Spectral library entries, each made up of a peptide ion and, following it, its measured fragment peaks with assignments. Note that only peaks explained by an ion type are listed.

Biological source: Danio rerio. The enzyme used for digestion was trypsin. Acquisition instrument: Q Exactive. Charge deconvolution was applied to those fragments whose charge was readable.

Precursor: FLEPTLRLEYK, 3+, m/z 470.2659
1) 102.055	6 Imm-E
2) 120.081	100 Imm-F
3) 129.102	20 y1-H2O
4) 130.086	14 y1-NH3
5) 136.076	14 Imm-Y
6) 147.113	23 y1
7) 171.113	2 internal-PT-CO
8) 181.096	1 internal-PT-H2O
9) 197.128	3 internal-TL-H2O
10) 199.107	2 internal-PT
11) 215.139	12 internal-TL
12) 233.165	36 a2
13) 243.134	5 internal-LE
14) 261.159	11 b2
15) 292.164	2 y2-H2O
16) 310.176	17 y2
17) 708.396	1 y5
18) 710.418	10 internal-PTLRLE
19) 905.514	2 y7-NH3
20) 922.532	6 y7
21) 1001.566	3 y8-H2O
22) 1019.589	59 y8
23) 1130.618	33 y9-H2O
24) 1148.632	8 y9
25) 1261.708	3 y10
Estimated confidence: 0.99

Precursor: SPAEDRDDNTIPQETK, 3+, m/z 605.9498
1) 101.071	5 Imm-Q
2) 102.055	10 Imm-E
3) 129.102	22 y1-H2O
4) 130.086	16 y1-NH3
5) 141.102	5 internal-PA-CO
6) 147.112	23 y1
7) 157.097	34 a2
8) 169.097	5 internal-PA
9) 185.092	22 b2
10) 187.145	3 internal-TI-CO
11) 198.124	5 internal-PQ-CO
12) 215.138	2 internal-TI
13) 216.098	2 internal-NT
14) 226.119	13 internal-PQ
15) 230.149	2 y2-H2O
16) 238.119	4 b3-H2O
17) 248.161	16 y2
18) 256.129	6 b3
19) 301.661	7 y5(2+)
20) 355.162	17 internal-PQE
21) 359.191	7 y3-H2O
22) 377.202	9 y3
23) 488.236	4 y4-NH3
24) 500.701	5 b9(2+)
25) 576.940	7 y15(3+)
26) 602.314	100 y5
27) 807.364	4 y14-H2O(2+)
28) 1000.387	4 b9
29) 1083.433	21 b10-H2O
30) 1101.439	20 b10
31) 1560.706	11 y13
32) 1631.746	45 y14
Estimated confidence: 0.99